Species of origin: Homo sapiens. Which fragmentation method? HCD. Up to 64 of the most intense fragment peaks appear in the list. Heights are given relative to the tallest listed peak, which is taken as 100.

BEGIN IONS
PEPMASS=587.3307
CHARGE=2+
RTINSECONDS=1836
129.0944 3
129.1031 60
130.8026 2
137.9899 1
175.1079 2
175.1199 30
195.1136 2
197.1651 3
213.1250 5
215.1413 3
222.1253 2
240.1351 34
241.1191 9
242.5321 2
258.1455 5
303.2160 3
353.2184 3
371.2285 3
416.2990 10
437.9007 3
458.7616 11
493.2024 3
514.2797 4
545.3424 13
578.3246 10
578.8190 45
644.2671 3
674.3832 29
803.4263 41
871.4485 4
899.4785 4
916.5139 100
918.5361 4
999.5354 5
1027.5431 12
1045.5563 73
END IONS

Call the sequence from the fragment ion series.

The precursor has m/z 587.3307 and charge 2+, which gives a neutral mass of 1172.647 Da.

y-ion series, C-terminus onward, starting at 19.018 (water plus a proton):
y1 175.1199: +156.1021 = R
y2 303.2160: +128.0961 = K
y3 416.2990: +113.0830 = L/I
y4 545.3424: +129.0434 = E
y5 674.3832: +129.0408 = E
y6 803.4263: +129.0431 = E
y7 916.5139: +113.0876 = L/I
y8 1045.5563: +129.0424 = E
Remaining mass between the last y ion and MH+: 128.10 = K

b ladder from the N-terminus, baseline proton = 1.007:
b2 258.1455: +257.1382 = maybe E + K, or R + T; order not shown
b3 371.2285: +113.0830 = L/I
b? 871.4485: +500.2200 = a stretch that the mass alone does not identify
b? 999.5354: +128.0869 = K
From the last b ion to the whole peptide (MH+ - H2O): 156.11 = R

Spectrum assigned to KELEEELKR (calc. 1172.640 Da). The ladders do not distinguish L from I.

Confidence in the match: firm, 99%
Ion assignments:
y_1 175.12
b_2-H2O 240.14
b_2-NH3 241.12
b_2 258.15
y_2 303.22
b_3-H2O 353.22
b_3 371.23
y_3 416.30
y_7 2+ 458.76
y_8-H2O 2+ 514.28
y_4 545.34
prec-H2O 2+ 578.32
prec-NH3 2+ 578.82
y_5 674.38
y_6 803.43
b_7 871.45
y_7-NH3 899.48
y_7 916.51
b_8 999.54
y_8-H2O 1027.54
y_8 1045.56